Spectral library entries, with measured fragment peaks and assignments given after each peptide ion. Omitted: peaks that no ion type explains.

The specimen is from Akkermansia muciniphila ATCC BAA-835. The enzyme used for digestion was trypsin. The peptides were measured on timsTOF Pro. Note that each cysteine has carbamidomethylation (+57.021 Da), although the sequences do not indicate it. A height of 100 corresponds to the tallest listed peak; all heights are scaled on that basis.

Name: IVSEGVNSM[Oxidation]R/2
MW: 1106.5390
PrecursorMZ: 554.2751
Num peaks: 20
213.1606 14 b2
300.1909 14 b3
401.2381 7 a4
404.6851 4 y7++
409.1820 11 y3
411.2250 9 b4-H2O
429.2325 5 b4
497.7305 9 y9++
506.1986 4 y4-NH3
523.2256 39 y4
615.3173 30 y6-CH4SO
622.2957 11 y5
679.3154 100 y6
790.3392 4 y7-H2O
808.3576 32 y7
831.3897 55 y8-CH4SO
877.3776 15 y8-H2O
895.3934 13 y8
994.4589 30 y9
1107.5432 26 precursor
Estimated confidence: very high, 99%

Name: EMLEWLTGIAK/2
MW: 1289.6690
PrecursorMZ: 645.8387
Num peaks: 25
218.1512 6 y2
233.0957 26 a2
243.1326 8 internal LE
261.0922 12 b2
272.1606 4 internal LTG
331.2387 13 y3
356.1619 22 b3-H2O
374.1767 17 b3
388.2536 31 y4
411.2031 3 internal LEW-H2O
429.2115 5 internal LEW
485.2015 26 b4-H2O
489.3022 60 y5
503.2143 9 b4
506.7950 6 y9-H2O++
581.3177 5 y10++
602.3831 75 y6
671.2843 17 b5-H2O
689.3019 7 b5
770.4414 4 y7-H2O
784.3549 5 b6-H2O
788.4644 100 y7
899.4938 11 y8-H2O
917.5046 55 y8
1030.5881 29 y9
Estimated confidence: very high, 99%

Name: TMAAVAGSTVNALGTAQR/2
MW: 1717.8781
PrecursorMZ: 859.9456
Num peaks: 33
233.0956 16 b2
304.1310 48 b3
347.1740 8 a4
357.1584 7 b4-H2O
374.2120 7 y3
375.1683 100 b4
398.2384 7 internal VNAL
446.2411 19 a5
456.2248 23 b5-H2O
474.2365 64 b5
517.2778 11 a6
527.2620 24 b6-H2O
532.2806 63 y5
545.2728 36 b6
602.2933 16 b7
645.3664 25 y6
689.3254 11 b8
716.4011 23 y7
772.3618 16 b9-H2O
830.4454 56 y8
851.4323 14 precursor-NH3++
871.4244 12 b10-H2O
929.5146 32 y9
1030.5614 29 y10
1074.5216 7 b12
1117.5948 25 y11
1174.6165 60 y12
1227.6392 8 y13-H2O
1245.6548 58 y13
1344.7216 25 y14
1415.7573 11 y15
1486.7961 15 y16
1718.8795 40 precursor
Estimated confidence: very high, 99%